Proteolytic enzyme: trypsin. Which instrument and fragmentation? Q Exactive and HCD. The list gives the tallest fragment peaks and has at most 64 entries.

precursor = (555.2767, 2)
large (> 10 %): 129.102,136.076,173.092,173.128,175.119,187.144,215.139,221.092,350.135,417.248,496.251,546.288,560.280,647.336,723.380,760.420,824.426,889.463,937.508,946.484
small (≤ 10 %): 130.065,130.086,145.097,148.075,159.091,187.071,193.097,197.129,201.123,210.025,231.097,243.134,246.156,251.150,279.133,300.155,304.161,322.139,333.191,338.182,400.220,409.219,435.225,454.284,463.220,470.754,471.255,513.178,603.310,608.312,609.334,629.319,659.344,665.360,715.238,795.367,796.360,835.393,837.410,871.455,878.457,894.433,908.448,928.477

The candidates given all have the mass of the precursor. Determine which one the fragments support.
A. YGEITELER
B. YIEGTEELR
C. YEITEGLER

Option A, YGEITELER. Ion matches (b and y): 11 for A, 6 for B and 6 for C.

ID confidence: high
Ions assigned: 175.119 y1, 304.161 y2, 417.248 y3, 546.288 y4, 647.336 y5, 760.420 y6, 889.463 y7, 946.484 y8, 221.092 b2, 350.135 b3, 463.220 b4, 400.220 y3-NH3, 629.319 y5-H2O, 871.455 y7-H2O, 928.477 y8-H2O, 193.097 a2, 322.139 a3, 435.225 a4, 187.071 internal-GE, 187.144 internal-IT-CO, 197.129 internal-IT-H2O, 215.139 internal-IT, 231.097 internal-TE, 243.134 internal-EI, 300.155 internal-GEI, 136.076 immonium Y
Probably mixed in: TAITNISAYR/2 at m/z 555.30, with 173.092 b2, 338.182 y2, 409.219 y3, 496.251 y4, 609.334 y5, 723.380 y6, 824.426 y7, 937.508 y8